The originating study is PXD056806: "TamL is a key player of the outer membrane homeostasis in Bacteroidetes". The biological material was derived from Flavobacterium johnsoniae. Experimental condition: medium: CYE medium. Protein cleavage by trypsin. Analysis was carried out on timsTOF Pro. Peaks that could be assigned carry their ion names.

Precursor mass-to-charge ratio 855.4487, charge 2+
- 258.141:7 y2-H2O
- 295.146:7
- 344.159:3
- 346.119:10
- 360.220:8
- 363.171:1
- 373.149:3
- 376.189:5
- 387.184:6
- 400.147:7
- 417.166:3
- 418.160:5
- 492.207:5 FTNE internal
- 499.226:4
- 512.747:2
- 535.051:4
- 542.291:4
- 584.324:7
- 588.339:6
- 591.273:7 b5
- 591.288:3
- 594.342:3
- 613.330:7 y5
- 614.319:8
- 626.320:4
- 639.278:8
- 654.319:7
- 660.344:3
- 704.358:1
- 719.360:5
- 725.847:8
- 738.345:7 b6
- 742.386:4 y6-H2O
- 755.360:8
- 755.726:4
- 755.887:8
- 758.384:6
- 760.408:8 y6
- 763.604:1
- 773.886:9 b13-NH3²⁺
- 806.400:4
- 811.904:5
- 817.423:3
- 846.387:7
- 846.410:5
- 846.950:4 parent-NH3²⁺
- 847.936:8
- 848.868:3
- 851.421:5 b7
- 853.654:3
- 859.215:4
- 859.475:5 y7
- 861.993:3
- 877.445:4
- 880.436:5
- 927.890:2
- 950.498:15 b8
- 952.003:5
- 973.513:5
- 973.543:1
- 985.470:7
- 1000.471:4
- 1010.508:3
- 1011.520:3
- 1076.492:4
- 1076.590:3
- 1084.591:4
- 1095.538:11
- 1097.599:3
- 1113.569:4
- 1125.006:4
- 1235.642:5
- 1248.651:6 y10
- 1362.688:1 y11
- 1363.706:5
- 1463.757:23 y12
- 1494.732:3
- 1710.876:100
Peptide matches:
1) VFTNEFLVFHTVEK, 99%
Mods: none
Elemental formula: C82H120N18O22
Calculated monoisotopic mass: 1708.8825 Da
Error: +0.2 ppm
Share of listed intensity explained: 22%
Protein: Uncharacterized protein (Fjoh_3584, A5FDW7)
Stretches of unproven order: V1-F2, H10-K14